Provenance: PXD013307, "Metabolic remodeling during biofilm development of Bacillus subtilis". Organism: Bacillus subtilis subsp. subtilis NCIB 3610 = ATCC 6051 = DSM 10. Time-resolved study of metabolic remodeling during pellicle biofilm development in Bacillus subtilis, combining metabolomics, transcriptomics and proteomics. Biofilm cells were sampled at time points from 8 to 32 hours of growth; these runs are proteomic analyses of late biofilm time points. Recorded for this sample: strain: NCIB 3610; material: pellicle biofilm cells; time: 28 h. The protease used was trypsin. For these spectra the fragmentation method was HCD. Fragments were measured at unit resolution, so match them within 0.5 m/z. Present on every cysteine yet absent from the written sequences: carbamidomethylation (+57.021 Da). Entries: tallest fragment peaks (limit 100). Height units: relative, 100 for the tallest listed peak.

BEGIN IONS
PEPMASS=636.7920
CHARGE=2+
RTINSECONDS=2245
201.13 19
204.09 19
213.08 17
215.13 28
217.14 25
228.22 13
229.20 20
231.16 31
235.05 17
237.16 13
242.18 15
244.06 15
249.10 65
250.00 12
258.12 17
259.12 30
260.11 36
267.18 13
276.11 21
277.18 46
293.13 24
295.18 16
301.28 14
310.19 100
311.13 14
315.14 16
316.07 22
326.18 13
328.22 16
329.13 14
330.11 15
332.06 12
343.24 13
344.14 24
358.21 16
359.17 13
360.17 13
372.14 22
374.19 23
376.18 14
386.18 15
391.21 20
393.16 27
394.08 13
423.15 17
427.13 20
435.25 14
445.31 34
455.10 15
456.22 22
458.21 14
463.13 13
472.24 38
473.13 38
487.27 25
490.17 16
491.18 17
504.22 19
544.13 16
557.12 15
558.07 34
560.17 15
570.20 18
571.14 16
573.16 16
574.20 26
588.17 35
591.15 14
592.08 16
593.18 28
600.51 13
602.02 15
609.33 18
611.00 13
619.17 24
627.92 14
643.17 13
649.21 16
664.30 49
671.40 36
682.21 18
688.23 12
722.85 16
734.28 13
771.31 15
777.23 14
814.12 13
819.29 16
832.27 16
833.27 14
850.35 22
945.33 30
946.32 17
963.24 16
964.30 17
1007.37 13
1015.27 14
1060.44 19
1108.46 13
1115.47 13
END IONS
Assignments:
310.19	y2 +YQ
423.15	y3 +L
277.18	b2 +EF
376.18	b3 +V
491.18	b4 +D
649.21	b6 +TG
850.35	b8 +SN
259.12	b2-H2O
358.21	b3-H2O
473.13	b4-H2O
574.20	b5-H2O
832.27	b8-H2O
1108.46	b10-H2O
249.10	a2
463.13	a4
627.92	p-H2O 2+
Sequences that fit:
  EFVDTGSNLYQ | confident
Mass error: +1.9 ppm | Explained intensity: 23% | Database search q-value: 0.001 | From protein: Phosphomethylpyrimidine synthase (thiC, P45740) | Location: 580-590 | Precursor neutral mass: 1271.569 Da | Stretches of unproven order: E1-F2, T5-G6, S7-N8, Y10-Q11